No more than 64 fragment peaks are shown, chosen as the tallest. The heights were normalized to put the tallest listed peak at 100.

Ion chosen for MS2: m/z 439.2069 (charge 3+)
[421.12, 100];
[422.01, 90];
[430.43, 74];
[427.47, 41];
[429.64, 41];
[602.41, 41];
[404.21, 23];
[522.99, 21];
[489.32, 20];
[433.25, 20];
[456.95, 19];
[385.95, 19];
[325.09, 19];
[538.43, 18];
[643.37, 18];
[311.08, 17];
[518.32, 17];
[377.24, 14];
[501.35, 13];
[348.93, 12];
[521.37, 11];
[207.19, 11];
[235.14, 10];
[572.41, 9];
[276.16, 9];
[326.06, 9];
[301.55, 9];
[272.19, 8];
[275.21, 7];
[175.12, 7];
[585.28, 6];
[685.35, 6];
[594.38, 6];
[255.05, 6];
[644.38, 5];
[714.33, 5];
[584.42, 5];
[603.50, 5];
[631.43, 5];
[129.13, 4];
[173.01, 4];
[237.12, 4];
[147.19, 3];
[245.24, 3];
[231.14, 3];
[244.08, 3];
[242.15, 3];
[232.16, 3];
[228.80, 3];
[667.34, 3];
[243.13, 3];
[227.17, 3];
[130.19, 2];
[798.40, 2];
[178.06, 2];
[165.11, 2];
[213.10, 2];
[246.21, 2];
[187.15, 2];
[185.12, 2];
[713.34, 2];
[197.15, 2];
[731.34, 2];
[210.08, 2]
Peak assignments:
175.12,y1
489.32,y4
602.41,y5
301.55,y5²⁺
731.34,y6
714.33,b6
433.25,prec-H2O³⁺
603.50,y5 isotope
Best hit: EHGC(+57.02)TELTNVR
Confidence: probable
PTMs: carbamidomethylation on C4
Chemical formula: C52H86N18O20S
Theoretical neutral mass: 1314.5986 Da
Precursor error: +0.2 ppm
Residues the ladder does not order: E1-T5, T8-V10

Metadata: The sample material stems from Saccharomyces cerevisiae. Sample conditions: material: Snf2-GFP affinity purification; extract: GFP nanobody pull-down, in-gel trypsin digest. Digestion of the proteins employed trypsin. The mass spectrometer used for acquisition was Orbitrap Fusion. Low-resolution MS/MS; allow 0.5 m/z on fragment masses.